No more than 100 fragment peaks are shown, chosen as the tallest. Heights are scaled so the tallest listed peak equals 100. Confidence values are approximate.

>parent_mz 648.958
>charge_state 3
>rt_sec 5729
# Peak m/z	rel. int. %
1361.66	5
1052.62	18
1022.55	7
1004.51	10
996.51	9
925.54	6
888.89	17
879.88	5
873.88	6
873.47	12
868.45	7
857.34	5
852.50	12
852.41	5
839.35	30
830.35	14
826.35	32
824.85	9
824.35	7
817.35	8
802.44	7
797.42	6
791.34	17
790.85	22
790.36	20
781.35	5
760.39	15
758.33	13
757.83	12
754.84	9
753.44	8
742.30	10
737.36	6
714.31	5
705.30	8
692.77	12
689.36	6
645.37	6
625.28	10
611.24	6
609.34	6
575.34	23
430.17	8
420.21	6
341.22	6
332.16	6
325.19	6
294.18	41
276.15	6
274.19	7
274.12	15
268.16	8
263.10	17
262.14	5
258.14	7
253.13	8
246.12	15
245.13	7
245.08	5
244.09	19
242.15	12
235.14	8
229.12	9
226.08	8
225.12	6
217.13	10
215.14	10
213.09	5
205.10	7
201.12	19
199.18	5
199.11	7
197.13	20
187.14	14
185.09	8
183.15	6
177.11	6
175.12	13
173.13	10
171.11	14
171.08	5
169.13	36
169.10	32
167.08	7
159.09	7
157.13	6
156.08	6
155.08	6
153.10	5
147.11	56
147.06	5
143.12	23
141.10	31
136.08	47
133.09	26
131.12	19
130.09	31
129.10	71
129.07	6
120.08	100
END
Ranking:
1. APVYSGSSPVSGYFVDFK, carrying a calcium ion in place of two protons (+37.947 Da) at an undetermined site [about even, 40%]
Identified fragments:
| m/z | ion |
|---|---|
| 120.08 | imm. F |
| 129.10 | y1-H2O |
| 130.09 | y1-NH3 |
| 136.08 | imm. Y |
| 141.10 | a2 |
| 147.11 | y1 |
| 169.10 | b2 |
| 268.16 | b3 |
| 294.18 | y2 |
| 625.28 | y17+++ |
| 705.30 | y13-H2O++ |
| 714.31 | y13++ |
| 757.83 | y14++ |
| 758.33 | y14++ iso1 |
| 830.35 | y15-H2O++ |
| 839.35 | y15++ |
| 879.88 | y16-H2O++ |
| 888.89 | y16++ |

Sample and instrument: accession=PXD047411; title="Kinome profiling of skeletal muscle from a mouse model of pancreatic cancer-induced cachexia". Source organism: Mus musculus. Recorded for this sample: strain: C57BL/6J; material: quadriceps muscle; extract: multiplexed kinase inhibitor bead enrichment. The peptides come from proteins digested with trypsin. MS instrument: Q Exactive HF | fragmentation: HCD.